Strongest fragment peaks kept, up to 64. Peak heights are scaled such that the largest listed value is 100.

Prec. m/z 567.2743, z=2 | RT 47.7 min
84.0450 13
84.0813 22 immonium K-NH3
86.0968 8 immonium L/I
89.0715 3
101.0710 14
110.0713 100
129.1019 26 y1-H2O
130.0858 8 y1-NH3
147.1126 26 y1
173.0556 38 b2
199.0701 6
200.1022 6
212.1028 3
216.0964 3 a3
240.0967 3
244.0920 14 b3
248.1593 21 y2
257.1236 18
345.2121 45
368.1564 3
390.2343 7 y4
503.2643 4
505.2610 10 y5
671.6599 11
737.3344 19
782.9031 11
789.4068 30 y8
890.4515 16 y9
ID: DGATGNIDAATK 99%
Modifications: none | Chemical formula: C45H76N14O20 | Calculated monoisotopic mass: 1132.5360 Da | Precursor error: -1.7 ppm | Observed mass: 1132.534 Da | Order not shown by the fragments: D1-G2, G5-I7

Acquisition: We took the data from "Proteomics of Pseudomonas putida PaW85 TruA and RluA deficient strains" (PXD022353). Sample: Pseudomonas putida KT2440. Sample conditions: strain: PaW85 (KT2440 isogenic); material: whole cells; genotype: wild type; medium: M9 glucose + casamino acids; time: mid-log phase. The enzyme used for digestion was trypsin. Measurements were performed with LTQ Orbitrap XL as the instrument.